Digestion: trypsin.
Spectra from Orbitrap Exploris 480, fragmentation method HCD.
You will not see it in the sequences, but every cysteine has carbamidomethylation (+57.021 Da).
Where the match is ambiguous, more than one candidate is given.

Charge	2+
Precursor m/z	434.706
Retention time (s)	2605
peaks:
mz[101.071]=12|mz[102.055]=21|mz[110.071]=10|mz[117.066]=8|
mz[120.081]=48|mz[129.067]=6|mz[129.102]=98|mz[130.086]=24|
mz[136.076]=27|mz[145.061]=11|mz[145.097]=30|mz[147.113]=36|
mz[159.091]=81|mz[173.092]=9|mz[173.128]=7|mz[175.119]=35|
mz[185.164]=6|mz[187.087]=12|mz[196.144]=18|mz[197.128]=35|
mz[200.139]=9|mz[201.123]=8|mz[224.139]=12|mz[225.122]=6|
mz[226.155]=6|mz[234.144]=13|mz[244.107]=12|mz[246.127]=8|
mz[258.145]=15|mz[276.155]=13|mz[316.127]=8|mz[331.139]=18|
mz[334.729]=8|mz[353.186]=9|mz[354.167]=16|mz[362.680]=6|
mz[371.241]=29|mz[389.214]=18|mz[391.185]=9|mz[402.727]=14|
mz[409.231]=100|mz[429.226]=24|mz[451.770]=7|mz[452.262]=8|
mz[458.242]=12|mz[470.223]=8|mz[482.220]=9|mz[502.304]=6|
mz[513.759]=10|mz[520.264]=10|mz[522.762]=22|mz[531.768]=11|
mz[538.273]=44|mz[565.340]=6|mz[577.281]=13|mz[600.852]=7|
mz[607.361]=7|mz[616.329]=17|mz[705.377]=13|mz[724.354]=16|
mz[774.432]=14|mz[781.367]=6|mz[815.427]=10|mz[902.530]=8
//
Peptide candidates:
1. SGWEPHR (prob. 95%)
Molecular formula: C38H53N13O11; Share of listed intensity explained: 33%; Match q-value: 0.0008; Species: Bacteroides intestinalis; Cleavage: one end was not made by the enzyme
Ions assigned: 409.231 y3, 159.091 imm W, 538.273 y4, 175.119 y1, 102.055 imm E, 331.139 b3, 724.354 y5, 354.167 y5-NH3(2+), 145.061 b2, 520.264 y4-H2O, 110.071 imm H, 117.066 a2, 362.680 y5(2+), 781.367 y6